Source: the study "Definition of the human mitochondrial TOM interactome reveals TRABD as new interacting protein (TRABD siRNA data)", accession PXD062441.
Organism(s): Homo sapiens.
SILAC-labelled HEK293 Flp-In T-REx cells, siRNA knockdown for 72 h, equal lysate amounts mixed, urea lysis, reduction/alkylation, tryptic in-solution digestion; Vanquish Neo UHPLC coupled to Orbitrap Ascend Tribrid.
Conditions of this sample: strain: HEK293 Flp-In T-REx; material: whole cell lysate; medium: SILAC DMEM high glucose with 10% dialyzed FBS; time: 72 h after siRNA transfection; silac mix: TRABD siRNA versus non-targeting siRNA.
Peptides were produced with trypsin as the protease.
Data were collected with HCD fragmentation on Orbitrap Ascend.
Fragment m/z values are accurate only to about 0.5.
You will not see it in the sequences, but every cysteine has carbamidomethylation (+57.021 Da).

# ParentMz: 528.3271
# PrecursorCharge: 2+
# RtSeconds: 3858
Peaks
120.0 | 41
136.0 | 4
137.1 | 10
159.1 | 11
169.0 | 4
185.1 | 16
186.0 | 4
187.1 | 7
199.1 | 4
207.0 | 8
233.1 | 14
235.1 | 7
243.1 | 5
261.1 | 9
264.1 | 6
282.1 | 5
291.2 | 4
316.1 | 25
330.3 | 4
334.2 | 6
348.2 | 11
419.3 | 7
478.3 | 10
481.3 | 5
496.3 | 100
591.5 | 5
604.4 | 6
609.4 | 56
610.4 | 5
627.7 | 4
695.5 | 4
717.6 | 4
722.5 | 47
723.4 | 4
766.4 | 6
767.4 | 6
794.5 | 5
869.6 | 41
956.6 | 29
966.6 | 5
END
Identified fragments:
y1+ +R[Label:13C(6)15N(4)]: 185.1
y4+ +PTL: 496.3
y5+ +L: 609.4
y6+ +L: 722.5
y7+ +F: 869.6
y8+ +S: 956.6
b2+ +VS: 187.1
b3+ +F: 334.2
y4-H2O+: 478.3
y5-H2O+: 591.5
b2-H2O+: 169.0
b3-H2O+: 316.1
a2+: 159.1
a4+: 419.3
F immonium: 120.0
y5+ M+1: 610.4
y6+ M+1: 723.4
Best match: VSFLLPTLR[Label:13C(6)15N(4)] [99%]
Molecular formula: C44[13C]6H84N8[15N]4O12
Error: -1.7 ppm
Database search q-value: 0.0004
Taxon: Homo sapiens
Residues whose order the peaks leave open: P6-L8